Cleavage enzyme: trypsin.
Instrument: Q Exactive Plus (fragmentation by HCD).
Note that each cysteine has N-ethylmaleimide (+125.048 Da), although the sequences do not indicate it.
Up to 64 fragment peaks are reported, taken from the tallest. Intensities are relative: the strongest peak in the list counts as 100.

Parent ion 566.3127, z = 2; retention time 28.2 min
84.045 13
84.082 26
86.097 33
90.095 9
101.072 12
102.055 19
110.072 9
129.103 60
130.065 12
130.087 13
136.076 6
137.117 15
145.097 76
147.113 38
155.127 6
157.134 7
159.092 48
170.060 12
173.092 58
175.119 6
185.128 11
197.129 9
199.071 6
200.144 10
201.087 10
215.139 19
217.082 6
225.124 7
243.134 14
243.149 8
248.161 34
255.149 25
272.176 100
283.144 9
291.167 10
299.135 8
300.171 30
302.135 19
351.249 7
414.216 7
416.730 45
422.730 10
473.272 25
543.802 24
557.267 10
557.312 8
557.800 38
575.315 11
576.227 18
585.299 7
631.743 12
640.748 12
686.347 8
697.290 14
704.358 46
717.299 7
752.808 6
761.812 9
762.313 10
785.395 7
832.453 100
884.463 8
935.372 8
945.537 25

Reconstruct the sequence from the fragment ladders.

Precursor m/z 566.3127, charge 2+, neutral mass 1130.611 Da.

Take water plus a proton (19.018) as the start and read the y series from the C-terminus:
y1 147.113: +128.095 = K
y2 248.161: +101.048 = T
y(n) 575.315: +327.154 = a gap (residues unknown)
y(n) 704.358: +129.043 = E
y(n) 832.453: +128.095 = K
y(n) 945.537: +113.084 = L/I
From the end of the y ladder to the whole peptide (MH+): 186.08 = W

b series, N-terminal residue first, counted from a proton (1.007):
b2 300.171: +299.164 = a gap consistent with L/I + W
b4 557.312: +257.141 = a gap consistent with E + K, or R + T
b6 785.395: +228.083 = a gap consistent with M + P, or N + N
b7 884.463: +99.068 = V
From the last b ion up to MH+ less water: 229.14 = a gap consistent with K + T

So far the sequence reads WLKE{228.083}VTK, with masses in place of the unread parts. L stands for leucine or isoleucine, which have the same mass.

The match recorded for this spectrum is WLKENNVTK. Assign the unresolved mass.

The gap of 228.083 is NN, calculated 228.086.
Whole peptide: calculated 1130.608 Da, measured 1130.611.

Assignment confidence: 0.99
Annotated peaks:
imm E-H2O: 84.045
imm K-NH3: 84.082
imm L/I: 86.097
imm E: 102.055
y1-H2O: 129.103
y1-NH3: 130.087
y1: 147.113
imm W: 159.092
y2: 248.161
a2: 272.176
b2: 300.171
y7^2: 416.730
y8^2: 473.272
b4: 557.312
precursor-NH3^2: 557.800
y5: 575.315
y6-H2O: 686.347
y6: 704.358
b6: 785.395
y7: 832.453
b7: 884.463
y8: 945.537